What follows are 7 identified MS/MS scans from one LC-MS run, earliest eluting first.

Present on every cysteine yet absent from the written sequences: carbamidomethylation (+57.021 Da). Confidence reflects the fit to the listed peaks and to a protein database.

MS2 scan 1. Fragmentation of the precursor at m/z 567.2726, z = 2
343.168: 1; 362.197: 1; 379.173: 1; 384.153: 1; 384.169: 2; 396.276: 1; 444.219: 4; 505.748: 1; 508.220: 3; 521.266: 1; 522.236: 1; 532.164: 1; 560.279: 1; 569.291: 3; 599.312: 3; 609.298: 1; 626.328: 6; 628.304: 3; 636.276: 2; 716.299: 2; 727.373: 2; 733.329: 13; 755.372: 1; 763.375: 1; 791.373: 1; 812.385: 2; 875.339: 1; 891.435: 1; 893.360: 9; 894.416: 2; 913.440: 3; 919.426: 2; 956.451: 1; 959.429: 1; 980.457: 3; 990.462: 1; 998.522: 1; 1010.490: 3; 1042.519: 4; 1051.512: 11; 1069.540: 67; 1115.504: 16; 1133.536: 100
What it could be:
- RPGLSDEGM[+15.9949]R: 0.90
Share of listed intensity explained: 43%; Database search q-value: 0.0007
Peaks accounted for: y3 = 379.173; y4-CH4SO = 444.219; y4 = 508.220; b6-NH3 = 609.298; b6 = 626.328; a7 = 727.373; b7 = 755.372; b8 = 812.385; y9-CH4SO = 913.440; b9 = 959.429; precursor = 1133.536
Likely also present: QICPNCQSK (2+), giving y4 = 522.236; y5 = 636.276; y6 = 733.329; y7 = 893.360

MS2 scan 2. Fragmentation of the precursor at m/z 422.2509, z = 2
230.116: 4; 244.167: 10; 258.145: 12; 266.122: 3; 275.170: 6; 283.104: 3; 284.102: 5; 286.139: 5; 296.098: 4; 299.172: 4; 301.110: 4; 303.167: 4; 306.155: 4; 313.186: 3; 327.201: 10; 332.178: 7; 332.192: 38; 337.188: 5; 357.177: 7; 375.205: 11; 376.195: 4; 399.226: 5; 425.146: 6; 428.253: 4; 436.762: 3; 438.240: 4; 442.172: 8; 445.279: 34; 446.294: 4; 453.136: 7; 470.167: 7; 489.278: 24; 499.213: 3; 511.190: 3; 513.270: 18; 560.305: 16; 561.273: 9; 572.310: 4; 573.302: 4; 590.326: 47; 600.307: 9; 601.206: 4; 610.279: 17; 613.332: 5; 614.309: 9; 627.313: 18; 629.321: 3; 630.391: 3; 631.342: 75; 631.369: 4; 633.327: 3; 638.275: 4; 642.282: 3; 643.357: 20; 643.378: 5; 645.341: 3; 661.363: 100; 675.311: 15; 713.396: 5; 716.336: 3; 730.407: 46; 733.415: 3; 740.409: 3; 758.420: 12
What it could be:
- IVADLGQK: 0.99
Share of listed intensity explained: 36%; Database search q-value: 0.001
Peaks accounted for: y2-NH3 = 258.145; y2 = 275.170; int. VAD = 286.139; int. LGQ = 299.172; y3 = 332.192; int. ADLG = 357.177; b4 = 399.226; y4-NH3 = 428.253; y4 = 445.279; y5 = 560.305; y6-H2O = 613.332; y6-NH3 = 614.309; y6 = 631.342; y7-NH3 = 713.396; y7 = 730.407

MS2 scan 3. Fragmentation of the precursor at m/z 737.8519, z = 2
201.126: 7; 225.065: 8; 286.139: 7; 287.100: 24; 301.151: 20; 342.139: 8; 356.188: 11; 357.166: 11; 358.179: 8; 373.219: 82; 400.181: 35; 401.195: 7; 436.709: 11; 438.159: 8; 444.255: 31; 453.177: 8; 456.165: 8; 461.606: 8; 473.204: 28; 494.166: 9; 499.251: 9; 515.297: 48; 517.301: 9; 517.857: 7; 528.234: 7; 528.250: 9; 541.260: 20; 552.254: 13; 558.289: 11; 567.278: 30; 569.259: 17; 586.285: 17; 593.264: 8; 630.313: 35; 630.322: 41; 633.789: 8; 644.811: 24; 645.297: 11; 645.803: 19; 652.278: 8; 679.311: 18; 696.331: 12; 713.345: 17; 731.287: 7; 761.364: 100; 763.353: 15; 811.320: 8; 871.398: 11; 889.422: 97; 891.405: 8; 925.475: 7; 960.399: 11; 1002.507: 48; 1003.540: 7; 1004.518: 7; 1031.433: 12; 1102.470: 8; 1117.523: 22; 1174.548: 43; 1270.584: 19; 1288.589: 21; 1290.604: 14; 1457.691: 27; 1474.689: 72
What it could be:
- SVNGDLQMDAAPTR: 0.99
Share of listed intensity explained: 69%; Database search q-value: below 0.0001
Peaks accounted for: int. GDL = 286.139; int. NGD = 287.100; b3 = 301.151; y3-NH3 = 356.188; b4 = 358.179; y3 = 373.219; int. NGDL = 400.181; y8-NH3(2+) = 436.709; y4 = 444.255; b5-NH3 = 456.165; b5 = 473.204; y5 = 515.297; a6 = 558.289; b6-NH3 = 569.259; b6 = 586.285; y6 = 630.322; y12(2+) = 644.811; b7-H2O = 696.331; y7 = 761.364; y8-H2O = 871.398; y8 = 889.422; b9 = 960.399; y9 = 1002.507; b10 = 1031.433; b11 = 1102.470; y10 = 1117.523; y11 = 1174.548; y12-H2O = 1270.584; y12 = 1288.589; precursor = 1474.689

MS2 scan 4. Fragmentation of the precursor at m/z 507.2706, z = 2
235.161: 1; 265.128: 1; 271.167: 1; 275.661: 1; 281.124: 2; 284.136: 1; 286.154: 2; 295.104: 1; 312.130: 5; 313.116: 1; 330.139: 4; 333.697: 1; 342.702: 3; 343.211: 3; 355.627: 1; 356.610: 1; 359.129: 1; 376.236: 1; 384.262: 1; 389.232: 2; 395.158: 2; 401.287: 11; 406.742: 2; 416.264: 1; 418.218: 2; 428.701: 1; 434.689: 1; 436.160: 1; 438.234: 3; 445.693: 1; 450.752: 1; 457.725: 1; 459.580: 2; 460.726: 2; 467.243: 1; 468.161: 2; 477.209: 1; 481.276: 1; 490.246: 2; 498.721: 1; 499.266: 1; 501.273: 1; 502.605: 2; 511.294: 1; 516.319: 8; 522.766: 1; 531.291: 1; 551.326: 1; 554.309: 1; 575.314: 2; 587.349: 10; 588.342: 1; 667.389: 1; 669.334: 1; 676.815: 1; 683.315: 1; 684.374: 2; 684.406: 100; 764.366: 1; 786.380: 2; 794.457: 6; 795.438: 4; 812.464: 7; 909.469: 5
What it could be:
- NSQPADLLR: 0.99
Share of listed intensity explained: 69%; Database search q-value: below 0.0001
Peaks accounted for: b3-H2O = 312.130; b3-NH3 = 313.116; b3 = 330.139; y6-H2O(2+) = 333.697; y6(2+) = 342.702; y3-NH3 = 384.262; y3 = 401.287; y7(2+) = 406.742; y4 = 516.319; y5 = 587.349; y6-NH3 = 667.389; y6 = 684.406; y7-H2O = 794.457; y7-NH3 = 795.438; y7 = 812.464

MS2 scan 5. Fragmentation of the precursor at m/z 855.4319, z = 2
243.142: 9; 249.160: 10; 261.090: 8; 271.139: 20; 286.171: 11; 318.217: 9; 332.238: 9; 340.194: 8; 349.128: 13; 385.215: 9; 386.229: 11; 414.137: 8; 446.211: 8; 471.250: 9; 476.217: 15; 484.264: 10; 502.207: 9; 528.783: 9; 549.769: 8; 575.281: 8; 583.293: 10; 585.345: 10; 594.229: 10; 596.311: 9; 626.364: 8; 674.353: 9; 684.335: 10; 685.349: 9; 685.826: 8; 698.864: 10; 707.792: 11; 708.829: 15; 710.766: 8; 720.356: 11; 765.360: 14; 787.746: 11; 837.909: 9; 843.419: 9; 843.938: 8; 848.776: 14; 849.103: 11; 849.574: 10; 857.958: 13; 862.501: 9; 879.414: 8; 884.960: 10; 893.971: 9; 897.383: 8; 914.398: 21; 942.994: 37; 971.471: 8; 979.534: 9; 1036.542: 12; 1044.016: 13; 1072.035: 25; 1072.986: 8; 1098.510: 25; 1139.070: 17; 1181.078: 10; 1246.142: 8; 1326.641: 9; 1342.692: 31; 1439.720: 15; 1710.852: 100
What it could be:
- NGVIDILADDEAHATR: 0.90
Share of listed intensity explained: 20%; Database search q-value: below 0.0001
Peaks accounted for: a3 = 243.142; b3 = 271.139; y4 = 484.264; y10(2+) = 549.769; y6 = 684.335; b14-H2O(2+) = 708.829; y13(2+) = 720.356; y8-NH3 = 897.383; y8 = 914.398; y10 = 1098.510; y12 = 1326.641; y13 = 1439.720

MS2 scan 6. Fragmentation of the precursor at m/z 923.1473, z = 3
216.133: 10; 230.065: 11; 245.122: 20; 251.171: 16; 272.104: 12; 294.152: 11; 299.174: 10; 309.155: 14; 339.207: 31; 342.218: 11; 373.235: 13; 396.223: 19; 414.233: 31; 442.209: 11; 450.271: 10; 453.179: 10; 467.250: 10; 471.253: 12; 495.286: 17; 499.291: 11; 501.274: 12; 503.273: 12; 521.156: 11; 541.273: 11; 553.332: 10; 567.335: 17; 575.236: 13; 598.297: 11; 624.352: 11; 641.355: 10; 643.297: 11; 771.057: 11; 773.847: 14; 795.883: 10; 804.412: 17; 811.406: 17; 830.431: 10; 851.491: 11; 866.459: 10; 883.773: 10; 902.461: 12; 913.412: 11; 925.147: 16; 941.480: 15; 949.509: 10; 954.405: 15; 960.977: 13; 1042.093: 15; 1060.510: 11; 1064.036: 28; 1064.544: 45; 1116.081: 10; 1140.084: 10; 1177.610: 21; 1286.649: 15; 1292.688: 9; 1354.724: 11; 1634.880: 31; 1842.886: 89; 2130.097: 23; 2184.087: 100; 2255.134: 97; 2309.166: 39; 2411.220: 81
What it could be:
- AATLGVAGPLEVVHGGDELDYIAVGSTR: 0.90
Share of listed intensity explained: 43%; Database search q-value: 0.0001
Peaks accounted for: a3 = 216.133; b4-H2O = 339.207; b5-H2O = 396.223; b5 = 414.233; b6-H2O = 495.286; y5-H2O = 501.274; b8 = 641.355; b10 = 851.491; y8 = 866.459; y20(2+) = 1064.036; y20(2+) iso1 = 1064.544; b23-H2O(2+) = 1116.081; y23(2+) = 1177.610; b15-H2O = 1354.724; y21 = 2184.087; y22 = 2255.134; y24 = 2411.220

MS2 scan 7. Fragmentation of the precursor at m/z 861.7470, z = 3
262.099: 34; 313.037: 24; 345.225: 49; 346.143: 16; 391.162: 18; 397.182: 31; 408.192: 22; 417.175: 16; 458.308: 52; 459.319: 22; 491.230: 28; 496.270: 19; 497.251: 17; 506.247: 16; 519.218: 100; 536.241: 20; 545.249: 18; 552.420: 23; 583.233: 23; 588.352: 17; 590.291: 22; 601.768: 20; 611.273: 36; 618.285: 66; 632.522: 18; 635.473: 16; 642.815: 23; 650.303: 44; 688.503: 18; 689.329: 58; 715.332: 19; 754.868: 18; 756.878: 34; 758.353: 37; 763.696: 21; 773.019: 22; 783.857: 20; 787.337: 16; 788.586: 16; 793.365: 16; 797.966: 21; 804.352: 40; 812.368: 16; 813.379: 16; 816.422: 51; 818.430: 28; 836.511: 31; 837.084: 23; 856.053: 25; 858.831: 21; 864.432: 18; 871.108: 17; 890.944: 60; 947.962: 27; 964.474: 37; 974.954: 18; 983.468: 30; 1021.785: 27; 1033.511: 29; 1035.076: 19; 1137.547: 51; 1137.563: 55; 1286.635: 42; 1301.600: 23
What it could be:
- DQFQVADPNGQVFSSFDNEIGLR: 0.90
Share of listed intensity explained: 36%; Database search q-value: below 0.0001
Peaks accounted for: y3 = 345.225; b3 = 391.162; int. PNGQ = 397.182; y4 = 458.308; b4 = 519.218; a5 = 590.291; b5 = 618.285; y11(2+) = 642.815; b6 = 689.329; b7-NH3 = 787.337; b7 = 804.352; y7 = 816.422; y17(2+) = 947.962; y18-NH3(2+) = 974.954; y18(2+) = 983.468; y10 = 1137.547

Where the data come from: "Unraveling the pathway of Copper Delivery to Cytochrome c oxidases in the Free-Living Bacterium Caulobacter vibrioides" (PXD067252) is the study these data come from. Species sampled: Caulobacter vibrioides NA1000. Sample details: strain: NA1000; material: whole cells. The digestion used trypsin. Instrument: timsTOF Pro.